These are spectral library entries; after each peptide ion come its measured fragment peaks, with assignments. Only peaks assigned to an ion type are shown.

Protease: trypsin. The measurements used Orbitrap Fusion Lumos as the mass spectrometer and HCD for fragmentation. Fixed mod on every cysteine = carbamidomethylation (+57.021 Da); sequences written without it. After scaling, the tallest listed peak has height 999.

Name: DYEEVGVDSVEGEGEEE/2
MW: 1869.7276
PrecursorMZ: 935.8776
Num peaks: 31
148.06 149 y1
251.10 119 a2
259.09 288 y2-H2O
279.10 200 b2
316.11 243 int(EGE)
406.15 163 y3
408.14 275 b3
463.17 457 y4
537.18 707 b4
608.26 128 a5
631.22 123 y6-H2O
636.25 626 b5
649.23 698 y6
693.27 387 b6
774.33 125 b7-H2O
778.27 734 y7
792.34 796 b7
877.34 176 y8
907.36 136 b8
964.37 255 y9
994.40 156 b9
1061.38 118 y10-H2O
1075.46 258 b10-H2O
1079.40 889 y10
1093.47 140 b10
1204.50 117 b11-H2O
1217.48 134 y12-H2O
1222.51 318 b11
1235.49 999 y12
1334.56 341 y13
1408.58 248 b13
Confidence: confident, 99%

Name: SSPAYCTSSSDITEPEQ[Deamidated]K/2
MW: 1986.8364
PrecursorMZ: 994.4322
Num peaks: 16
343.16 94 b4
502.25 551 y4
506.23 102 b5
631.29 85 y5
732.34 125 y6
907.39 999 y16^2
960.46 71 y8
985.43 179 p-H2O^2
1047.49 94 y9
1134.52 105 y10
1221.55 119 y11
1322.59 196 y12
1468.59 114 b14-H2O
1482.63 233 y13
1486.60 238 b14
1645.70 138 y14
Confidence: fairly confident, 95%